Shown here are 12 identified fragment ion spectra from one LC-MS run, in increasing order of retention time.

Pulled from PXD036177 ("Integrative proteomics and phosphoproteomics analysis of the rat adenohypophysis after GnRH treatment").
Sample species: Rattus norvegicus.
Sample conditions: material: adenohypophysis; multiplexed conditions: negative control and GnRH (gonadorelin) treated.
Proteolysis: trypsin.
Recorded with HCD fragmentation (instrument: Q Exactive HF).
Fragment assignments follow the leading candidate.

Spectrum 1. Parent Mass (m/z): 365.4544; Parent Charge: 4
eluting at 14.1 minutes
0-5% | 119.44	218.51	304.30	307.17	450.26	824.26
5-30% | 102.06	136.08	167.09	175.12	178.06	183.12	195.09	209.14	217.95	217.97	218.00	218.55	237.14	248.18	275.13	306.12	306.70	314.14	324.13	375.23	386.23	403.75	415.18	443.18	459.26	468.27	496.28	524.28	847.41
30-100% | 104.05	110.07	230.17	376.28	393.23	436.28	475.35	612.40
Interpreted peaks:
* 376.28 = y1
* 475.35 = y2
* 612.40 = y3
* 306.70 = y3++
* 375.23 = y4++
* 403.75 = y5++
* 468.27 = y6++
* 393.23 = b1
* 524.28 = b2
* 459.26 = y6-H2O++
* 496.28 = a2
* 167.09 = internal GH-CO
* 195.09 = internal GH
* 209.14 = internal HV-CO
* 237.14 = internal HV
* 275.13 = internal HH
* 306.12 = internal EGH-H2O
* 324.13 = internal EGH
* 102.06 = Imm-E
* 104.05 = Imm-M
* 110.07 = Imm-H
* 136.08 = Imm-Y
* 230.17 = whole tag
Hits:
1. (+229.16)-YMEGHHVK(+229.16) - 99%
Calculated monoisotopic mass: 1457.7855 Da
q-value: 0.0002

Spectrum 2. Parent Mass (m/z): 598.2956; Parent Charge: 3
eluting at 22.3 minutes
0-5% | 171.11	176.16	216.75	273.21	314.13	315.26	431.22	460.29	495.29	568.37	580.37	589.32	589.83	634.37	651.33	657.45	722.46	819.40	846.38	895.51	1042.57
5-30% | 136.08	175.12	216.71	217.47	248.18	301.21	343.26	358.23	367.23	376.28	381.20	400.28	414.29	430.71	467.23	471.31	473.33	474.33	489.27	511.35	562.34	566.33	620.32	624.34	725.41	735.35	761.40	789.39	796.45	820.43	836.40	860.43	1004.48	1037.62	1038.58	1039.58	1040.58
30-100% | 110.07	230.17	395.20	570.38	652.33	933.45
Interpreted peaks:
* 175.12 = y1
* 460.29 = y4
* 620.32 = y5
* 735.35 = y6
* 836.40 = y7
* 933.45 = y8
* 467.23 = y8++
* 1004.48 = y9
* 358.23 = b1
* 489.27 = b2
* 652.33 = b3
* 789.39 = b4
* 395.20 = b4++
* 860.43 = b5
* 430.71 = b5++
* 624.34 = a3
* 761.40 = a4
* 314.13 = internal PTD
* 110.07 = Imm-H
* 136.08 = Imm-Y
* 230.17 = whole tag
Hits:
1. (+229.16)-QMYHAPTDC(+57.02)ATIR - 99%
Calculated monoisotopic mass: 1791.8599 Da
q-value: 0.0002
Apparently also in the isolation window: (+229.16)-AVAYGEK(+229.16) (2+, m/z 598.36): y1 376.28, b2 400.28, b3 471.31, y3 562.34, b4 634.37, y4 725.41, y5 796.45, y6 895.51

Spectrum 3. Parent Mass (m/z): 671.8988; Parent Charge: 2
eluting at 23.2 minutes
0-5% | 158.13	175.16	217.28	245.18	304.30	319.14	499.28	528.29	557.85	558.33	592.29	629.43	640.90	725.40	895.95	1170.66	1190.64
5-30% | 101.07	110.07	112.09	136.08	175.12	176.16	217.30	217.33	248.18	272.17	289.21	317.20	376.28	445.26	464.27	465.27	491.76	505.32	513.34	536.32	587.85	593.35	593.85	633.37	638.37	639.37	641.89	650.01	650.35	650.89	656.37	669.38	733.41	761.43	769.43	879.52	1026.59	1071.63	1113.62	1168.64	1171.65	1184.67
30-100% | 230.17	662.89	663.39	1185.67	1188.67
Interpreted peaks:
* 175.12 = y1
* 272.17 = y2
* 629.43 = y3
* 879.52 = y5
* 1026.59 = y6
* 317.20 = b1
* 464.27 = b2
* 1071.63 = b5
* 536.32 = b5++
* 289.21 = a1
* 662.89 = p-H2O++
* 663.39 = p-NH3++
* 112.09 = Imm-R-NH3
* 136.08 = Imm-Y
* 230.17 = whole tag
Hits:
1. (+229.16)-SFSYK(+229.16)PR - 95%
Calculated monoisotopic mass: 1341.7811 Da
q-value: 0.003

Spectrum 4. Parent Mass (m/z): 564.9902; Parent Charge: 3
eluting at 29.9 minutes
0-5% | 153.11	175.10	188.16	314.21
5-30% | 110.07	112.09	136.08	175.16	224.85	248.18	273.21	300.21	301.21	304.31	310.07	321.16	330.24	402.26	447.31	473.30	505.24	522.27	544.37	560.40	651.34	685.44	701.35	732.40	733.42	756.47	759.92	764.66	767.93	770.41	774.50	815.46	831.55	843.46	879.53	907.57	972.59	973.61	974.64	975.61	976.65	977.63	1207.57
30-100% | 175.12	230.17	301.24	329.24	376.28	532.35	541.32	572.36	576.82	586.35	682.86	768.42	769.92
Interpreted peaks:
* 175.12 = y1
* 522.27 = y4
* 879.53 = y5
* 576.82 = y7++
* 682.86 = y9++
* 329.24 = b1
* 541.32 = b3
* 701.35 = b4
* 586.35 = b6++
* 759.92 = b9++
* 321.16 = y2-NH3
* 505.24 = y4-NH3
* 301.24 = a1
* 843.46 = internal PDC(+57.02)IK(+229.16)
* 112.09 = Imm-R-NH3
* 136.08 = Imm-Y
* 230.17 = whole tag
Hits:
1. (+229.16)-VPDC(+57.02)IK(+229.16)PSYR - 99%
Calculated monoisotopic mass: 1691.9435 Da
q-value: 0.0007

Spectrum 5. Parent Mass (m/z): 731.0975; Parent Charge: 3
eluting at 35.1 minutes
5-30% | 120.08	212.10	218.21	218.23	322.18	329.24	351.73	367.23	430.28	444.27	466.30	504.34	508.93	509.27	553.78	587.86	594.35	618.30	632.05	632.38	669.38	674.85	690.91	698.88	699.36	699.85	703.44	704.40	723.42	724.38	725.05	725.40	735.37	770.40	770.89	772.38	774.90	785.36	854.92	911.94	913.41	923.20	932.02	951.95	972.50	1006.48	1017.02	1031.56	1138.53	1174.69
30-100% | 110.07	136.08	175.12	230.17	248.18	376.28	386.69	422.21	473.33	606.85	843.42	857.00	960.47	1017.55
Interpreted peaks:
* 376.28 = y1
* 473.33 = y2
* 1174.69 = y6
* 587.86 = y6++
* 669.38 = y7++
* 932.02 = y11++
* 329.24 = b1
* 466.30 = b2
* 110.07 = Imm-H
* 120.08 = Imm-F
* 136.08 = Imm-Y
* 230.17 = whole tag
Hits:
1. (+229.16)-VHLFQYPC(+57.02)SK(+229.16)PK(+229.16) - 99%
Calculated monoisotopic mass: 2190.2592 Da
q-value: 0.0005

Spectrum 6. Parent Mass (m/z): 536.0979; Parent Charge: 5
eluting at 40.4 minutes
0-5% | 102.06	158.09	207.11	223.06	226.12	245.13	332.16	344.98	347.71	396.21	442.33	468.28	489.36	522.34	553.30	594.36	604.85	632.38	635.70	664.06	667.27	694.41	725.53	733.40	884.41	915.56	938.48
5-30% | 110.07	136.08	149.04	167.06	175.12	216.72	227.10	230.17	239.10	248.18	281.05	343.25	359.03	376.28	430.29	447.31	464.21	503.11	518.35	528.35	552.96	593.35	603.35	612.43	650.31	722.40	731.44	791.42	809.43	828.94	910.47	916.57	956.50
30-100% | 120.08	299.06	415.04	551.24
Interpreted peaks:
* 376.28 = y1
* 447.31 = y2
* 518.35 = y3
* 694.41 = b4
* 347.71 = b4++
* 468.28 = b6++
* 828.94 = b13++
* 552.96 = b13+++
* 910.47 = b14++
* 430.29 = y2-NH3
* 102.06 = Imm-E
* 110.07 = Imm-H
* 136.08 = Imm-Y
* 230.17 = whole tag
Hits:
1. (+229.16)-VHLDIQVGEHANNYPEIAAK(+229.16) - 90%
Calculated monoisotopic mass: 2675.4437 Da
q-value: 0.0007

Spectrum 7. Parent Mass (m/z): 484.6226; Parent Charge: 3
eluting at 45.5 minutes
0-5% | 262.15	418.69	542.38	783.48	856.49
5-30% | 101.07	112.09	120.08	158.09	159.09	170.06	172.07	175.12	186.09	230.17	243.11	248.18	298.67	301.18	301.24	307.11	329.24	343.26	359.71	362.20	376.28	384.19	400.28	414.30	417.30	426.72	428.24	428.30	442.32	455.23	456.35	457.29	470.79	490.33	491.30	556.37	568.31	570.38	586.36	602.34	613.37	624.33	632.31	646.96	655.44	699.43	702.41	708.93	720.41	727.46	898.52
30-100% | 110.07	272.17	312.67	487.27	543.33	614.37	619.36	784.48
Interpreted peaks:
* 376.28 = y1
* 491.30 = y2
* 343.26 = b1
* 619.36 = b3
* 720.41 = b4
* 602.34 = y3-NH3
* 301.18 = y3-H2O++
* 702.41 = b4-H2O
* 101.07 = Imm-Q
* 120.08 = Imm-F
* 230.17 = whole tag
Hits:
1. (+229.16)-IFETLQDK(+229.16) - 99%
Calculated monoisotopic mass: 1450.8437 Da
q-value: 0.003

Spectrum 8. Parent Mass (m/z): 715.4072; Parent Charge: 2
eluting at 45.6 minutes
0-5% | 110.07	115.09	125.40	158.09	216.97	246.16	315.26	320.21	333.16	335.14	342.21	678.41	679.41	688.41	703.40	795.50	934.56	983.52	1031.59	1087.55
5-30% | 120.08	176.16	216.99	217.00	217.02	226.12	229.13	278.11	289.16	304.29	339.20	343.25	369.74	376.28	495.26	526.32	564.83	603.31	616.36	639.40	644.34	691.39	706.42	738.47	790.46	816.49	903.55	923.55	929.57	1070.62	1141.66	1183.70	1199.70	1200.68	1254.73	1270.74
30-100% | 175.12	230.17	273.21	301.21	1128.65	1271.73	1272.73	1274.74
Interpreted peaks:
* 175.12 = y1
* 289.16 = y2
* 1087.55 = y9
* 343.25 = b1
* 703.40 = b4
* 816.49 = b5
* 929.57 = b6
* 1141.66 = b8
* 158.09 = y1-NH3
* 315.26 = a1
* 230.17 = whole tag
Hits:
1. (+229.16)-IC(+57.02)SLILPDNR - 90%
Calculated monoisotopic mass: 1428.7962 Da
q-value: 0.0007

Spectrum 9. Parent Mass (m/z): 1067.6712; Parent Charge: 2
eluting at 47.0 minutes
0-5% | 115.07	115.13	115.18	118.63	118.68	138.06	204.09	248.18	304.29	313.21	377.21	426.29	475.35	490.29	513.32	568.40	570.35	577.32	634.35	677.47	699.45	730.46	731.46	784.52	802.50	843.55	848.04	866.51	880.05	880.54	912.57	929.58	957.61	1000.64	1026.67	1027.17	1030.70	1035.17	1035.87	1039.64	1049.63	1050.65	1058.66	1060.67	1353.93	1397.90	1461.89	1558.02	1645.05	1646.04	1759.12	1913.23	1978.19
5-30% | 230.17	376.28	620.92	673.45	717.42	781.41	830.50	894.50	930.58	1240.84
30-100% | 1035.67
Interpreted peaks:
* 376.28 = y1
* 475.35 = y2
* 673.45 = y4
* 1030.70 = y5
* 1240.84 = y7
* 620.92 = y7++
* 1353.93 = y8
* 677.47 = y8++
* 1558.02 = y10
* 1645.05 = y11
* 377.21 = b1
* 490.29 = b2
* 577.32 = b3
* 634.35 = b4
* 781.41 = b5
* 894.50 = b6
* 1461.89 = b9
* 830.50 = b11++
* 426.29 = b2-CH4SO
* 513.32 = b3-CH4SO
* 570.35 = b4-CH4SO
* 717.42 = b5-CH4SO
* 1397.90 = b9-CH4SO
* 1035.67 = p-CH4SO++
* 1058.66 = p-H2O++
* 568.40 = internal PLK(+229.16)
* 230.17 = whole tag
Hits:
1. (+229.16)-M(+15.99)LSGFIPLK(+229.16)PTVK(+229.16) - 99%
Calculated monoisotopic mass: 2133.3204 Da
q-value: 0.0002

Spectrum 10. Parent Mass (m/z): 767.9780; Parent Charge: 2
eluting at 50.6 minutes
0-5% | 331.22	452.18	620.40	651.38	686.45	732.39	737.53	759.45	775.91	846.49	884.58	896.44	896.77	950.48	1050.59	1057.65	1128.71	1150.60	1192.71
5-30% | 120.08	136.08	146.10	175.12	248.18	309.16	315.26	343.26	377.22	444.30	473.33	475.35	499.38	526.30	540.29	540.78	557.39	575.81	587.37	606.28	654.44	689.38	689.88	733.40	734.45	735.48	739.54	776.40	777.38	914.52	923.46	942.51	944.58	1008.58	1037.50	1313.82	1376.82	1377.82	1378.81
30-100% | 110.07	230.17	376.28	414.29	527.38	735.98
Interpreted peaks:
* 376.28 = y1
* 651.38 = y4
* 1008.58 = y7
* 1192.71 = y9
* 343.26 = b1
* 414.29 = b2
* 527.38 = b3
* 884.58 = b6
* 587.37 = y4-CH4SO
* 944.58 = y7-CH4SO
* 315.26 = a1
* 499.38 = a3
* 735.98 = p-CH4SO++
* 120.08 = Imm-F
* 230.17 = whole tag
Hits:
1. (+229.16)-LALPLFGAM(+15.99)K(+229.16) - 95%
Calculated monoisotopic mass: 1533.9359 Da
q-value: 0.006

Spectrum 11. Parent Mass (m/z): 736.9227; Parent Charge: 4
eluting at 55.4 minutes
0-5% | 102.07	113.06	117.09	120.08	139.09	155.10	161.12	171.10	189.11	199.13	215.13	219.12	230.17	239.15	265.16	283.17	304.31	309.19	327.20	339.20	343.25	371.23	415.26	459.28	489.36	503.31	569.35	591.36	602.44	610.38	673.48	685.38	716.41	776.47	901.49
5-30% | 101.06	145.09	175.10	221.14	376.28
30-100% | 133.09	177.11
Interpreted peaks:
* 376.28 = y1
* 489.36 = y2
* 602.44 = y3
* 673.48 = y4
* 343.25 = b1
* 569.35 = b3
* 716.41 = b4
* 901.49 = b6
* 120.08 = Imm-F
* 230.17 = whole tag
Hits:
1. (+229.16)-IPEFGQLTSFDPQGGLQNIAIIK(+229.16) - 90%
Calculated monoisotopic mass: 2943.6475 Da
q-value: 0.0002

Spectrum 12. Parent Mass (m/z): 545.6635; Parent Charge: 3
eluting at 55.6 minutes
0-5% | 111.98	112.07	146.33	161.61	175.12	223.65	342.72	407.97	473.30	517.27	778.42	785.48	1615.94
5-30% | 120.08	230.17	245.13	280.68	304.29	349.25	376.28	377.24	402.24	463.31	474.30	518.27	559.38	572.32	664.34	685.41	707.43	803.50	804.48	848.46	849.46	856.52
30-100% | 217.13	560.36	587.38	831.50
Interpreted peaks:
* 376.28 = y1
* 463.31 = y2
* 560.36 = y3
* 280.68 = y3++
* 707.43 = y4
* 804.48 = y5
* 377.24 = b1
* 474.30 = b2
* 587.38 = b3
* 831.50 = b5
* 559.38 = a3
* 803.50 = a5
* 217.13 = internal PF-CO
* 245.13 = internal PF
* 120.08 = Imm-F
* 230.17 = whole tag
Hits:
1. (+229.16)-FPLPFPFPSK(+229.16) - 99%
Calculated monoisotopic mass: 1633.9638 Da
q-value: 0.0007